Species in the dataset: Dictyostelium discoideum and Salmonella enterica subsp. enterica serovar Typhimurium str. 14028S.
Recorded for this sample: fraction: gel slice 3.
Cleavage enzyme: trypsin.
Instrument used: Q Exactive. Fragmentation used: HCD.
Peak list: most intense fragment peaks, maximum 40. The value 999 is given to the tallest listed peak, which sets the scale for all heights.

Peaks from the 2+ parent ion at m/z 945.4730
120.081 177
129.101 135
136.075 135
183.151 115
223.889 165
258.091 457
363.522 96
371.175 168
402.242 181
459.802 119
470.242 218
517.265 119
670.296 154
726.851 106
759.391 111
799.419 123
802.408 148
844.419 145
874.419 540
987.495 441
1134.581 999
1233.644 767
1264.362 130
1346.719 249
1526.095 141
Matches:
1. ANTPC(+57.02)IVFIDEIDAVGR - confident, 99%
Calculated mass: 1888.9353 Da; Cleavages seen: 9 of 16; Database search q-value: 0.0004; Protein's organism: Dictyostelium discoideum; Observed mass: 1888.931 Da; Order not fixed by the main ion series: A1-T3, P4-C5, E11-I12, A14-R17
Identified fragments:
120.081 177 imm(F)
129.101 135 unknown
136.075 135 unknown
183.151 115 unknown
223.889 165 unknown
258.091 457 int(PC(+57.02))
363.522 96 unknown
371.175 168 unknown
402.242 181 y4
459.802 119 unknown
470.242 218 int(PC(+57.02)IV)
517.265 119 y5
670.296 154 unknown
726.851 106 unknown
759.391 111 y7
799.419 123 unknown
802.408 148 y14^2+
844.419 145 y15-NH3^2+
874.419 540 y8
987.495 441 y9
1134.581 999 y10
1233.644 767 y11
1264.362 130 unknown
1346.719 249 y12
1526.095 141 unknown